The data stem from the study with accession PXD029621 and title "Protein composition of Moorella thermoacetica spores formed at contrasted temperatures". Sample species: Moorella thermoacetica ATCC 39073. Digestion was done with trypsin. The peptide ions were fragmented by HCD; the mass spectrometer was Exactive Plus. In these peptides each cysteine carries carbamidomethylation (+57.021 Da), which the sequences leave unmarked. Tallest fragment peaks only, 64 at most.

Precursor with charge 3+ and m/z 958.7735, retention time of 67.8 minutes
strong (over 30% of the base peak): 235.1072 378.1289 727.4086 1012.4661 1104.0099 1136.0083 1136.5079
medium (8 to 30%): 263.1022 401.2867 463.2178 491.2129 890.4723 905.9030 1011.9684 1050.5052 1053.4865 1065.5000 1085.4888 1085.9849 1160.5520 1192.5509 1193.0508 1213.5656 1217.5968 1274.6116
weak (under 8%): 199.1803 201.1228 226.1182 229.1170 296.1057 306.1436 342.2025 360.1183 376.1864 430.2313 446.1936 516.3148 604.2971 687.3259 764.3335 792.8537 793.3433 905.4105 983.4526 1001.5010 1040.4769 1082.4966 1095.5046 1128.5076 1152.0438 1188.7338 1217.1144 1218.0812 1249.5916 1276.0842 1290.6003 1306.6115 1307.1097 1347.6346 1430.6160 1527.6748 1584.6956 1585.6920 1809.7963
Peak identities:
- y3, 401.2867
- y4, 516.3148
- y6, 727.4086
- y7, 890.4723
- y8, 1050.5052
- y9, 1213.5656
- y11, 1430.6160
- y12, 1527.6748
- y12++, 764.3335
- y13, 1584.6956
- y13++, 792.8537
- y15, 1809.7963
- y15++, 905.4105
- y16++, 983.4526
- y17++, 1011.9684
- y18++, 1085.4888
- y19++, 1136.0083
- y20++, 1192.5509
- y22++, 1306.6115
- b2, 263.1022
- b3, 378.1289
- b4, 491.2129
- b5, 604.2971
- b9, 1065.5000
- b11, 1290.6003
- b12, 1347.6346
- y18-CH4SO++, 1053.4865
- y19-CH4SO++, 1104.0099
- y20-CH4SO++, 1160.5520
- y22-CH4SO++, 1274.6116
- b3-H2O, 360.1183
- b6-H2O, 687.3259
- b9-CH4SO, 1001.5010
- a2, 235.1072
- a4, 463.2178
- internal DL-CO, 201.1228
- internal PQ, 226.1182
- internal DL, 229.1170
- internal DLL, 342.2025
- internal FDL, 376.1864
- y17++ 13C, 1012.4661
- y18++ 13C, 1085.9849
- y19++ 13C, 1136.5079
- y20++ 13C, 1193.0508
- y22++ 13C, 1307.1097
- y13 13C, 1585.6920
Hits:
- DFDLLTM(ox)GRPQGPGCYCYPNDLLR, probability 99%
Formula: C124H188N34O39S3 | Share of listed intensity explained: 89% | Bonds covered: 17 of 23 | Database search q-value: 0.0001 | Residues whose order the peaks leave open: D1-F2, P10-Q11, G14-C15, P19-N20, L22-R24